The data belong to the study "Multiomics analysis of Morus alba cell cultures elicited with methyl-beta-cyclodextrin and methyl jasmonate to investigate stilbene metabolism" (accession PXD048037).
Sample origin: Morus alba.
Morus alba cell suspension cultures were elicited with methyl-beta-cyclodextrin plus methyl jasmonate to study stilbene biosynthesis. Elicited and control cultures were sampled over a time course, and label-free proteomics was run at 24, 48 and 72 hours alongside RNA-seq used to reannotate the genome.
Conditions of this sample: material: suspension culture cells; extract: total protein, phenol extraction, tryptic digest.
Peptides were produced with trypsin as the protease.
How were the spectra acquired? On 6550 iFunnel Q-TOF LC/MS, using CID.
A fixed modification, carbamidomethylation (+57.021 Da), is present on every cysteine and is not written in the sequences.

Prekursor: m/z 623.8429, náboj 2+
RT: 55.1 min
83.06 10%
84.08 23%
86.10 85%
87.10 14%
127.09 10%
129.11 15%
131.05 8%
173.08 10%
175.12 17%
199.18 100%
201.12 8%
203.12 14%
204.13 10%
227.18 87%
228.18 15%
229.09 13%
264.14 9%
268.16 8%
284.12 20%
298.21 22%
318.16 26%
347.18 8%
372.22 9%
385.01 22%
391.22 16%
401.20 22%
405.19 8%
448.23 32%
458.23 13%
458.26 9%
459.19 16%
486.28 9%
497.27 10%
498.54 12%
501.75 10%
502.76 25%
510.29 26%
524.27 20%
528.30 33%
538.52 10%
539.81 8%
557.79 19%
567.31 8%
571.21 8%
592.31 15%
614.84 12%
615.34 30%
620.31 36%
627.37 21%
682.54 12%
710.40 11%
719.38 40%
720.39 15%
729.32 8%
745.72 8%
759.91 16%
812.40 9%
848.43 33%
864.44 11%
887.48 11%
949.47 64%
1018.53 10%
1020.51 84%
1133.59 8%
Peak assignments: y1 (175.12), y3 (448.23), y5 (620.31), y6 (719.38), y7 (848.43), y8 (949.47), y9 (1020.51), y10 (1133.59), y10^2 (567.31), b2 (227.18), b3 (298.21), b5 (528.30), b6 (627.37), y9-18^2 (501.75), b5-18 (510.29), b7-18 (710.40), a2 (199.18), parent-18^2 (614.84), parent-17^2 (615.34), VT internal (201.12), ATEV internal (401.20), imm L/I (86.10)
Sequence: ILATEVTASWR (confidence 99%)
PTMs: none; Precursor mass error: -0.4 ppm; Backbone bonds with an ion: 8 of 10; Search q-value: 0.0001; Source protein: Uricase (L484_012597, W9QVV0)